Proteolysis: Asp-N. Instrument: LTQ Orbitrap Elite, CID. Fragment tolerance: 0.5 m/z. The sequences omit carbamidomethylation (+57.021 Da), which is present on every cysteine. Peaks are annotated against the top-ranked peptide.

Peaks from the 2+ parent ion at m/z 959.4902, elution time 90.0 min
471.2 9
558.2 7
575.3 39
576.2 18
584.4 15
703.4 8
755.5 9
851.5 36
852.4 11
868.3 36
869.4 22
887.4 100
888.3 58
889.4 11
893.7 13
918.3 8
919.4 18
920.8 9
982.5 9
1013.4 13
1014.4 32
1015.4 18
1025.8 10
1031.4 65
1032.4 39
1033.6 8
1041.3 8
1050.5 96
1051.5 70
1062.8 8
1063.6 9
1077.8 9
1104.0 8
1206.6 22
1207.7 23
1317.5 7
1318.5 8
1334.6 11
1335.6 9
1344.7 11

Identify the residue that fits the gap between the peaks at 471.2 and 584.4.
Delta = 113.2; match: leucine or isoleucine (L/I) (residue mass 113.1).

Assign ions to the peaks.
575.3: y5, 703.4: y6 +K, 887.4: y8 +PS, 1050.5: y9 +Y, 1206.6: y11 +GV, 1334.6: y12 +Q, 471.2: b4, 584.4: b5 +I, 868.3: b8 +QGV, 1031.4: b9 +Y, 558.2: y5-17, 1317.5: y12-17, 1014.4: b9-17, 576.2: y5 isotope, 869.4: b8 isotope, 888.3: y8 isotope, 1015.4: b9-17 isotope, 1032.4: b9 isotope, 1051.5: y9 isotope, 1318.5: y12-17 isotope, 1335.6: y12 isotope

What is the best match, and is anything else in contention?
DINQIQGVYPSKPPFTN 0.99

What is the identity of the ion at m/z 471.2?
Identity of m/z 471.2: b4 - the first 4 residues (DINQ), charge 1+.

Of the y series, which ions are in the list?
y5, y6, y8, y9, y11 and y12.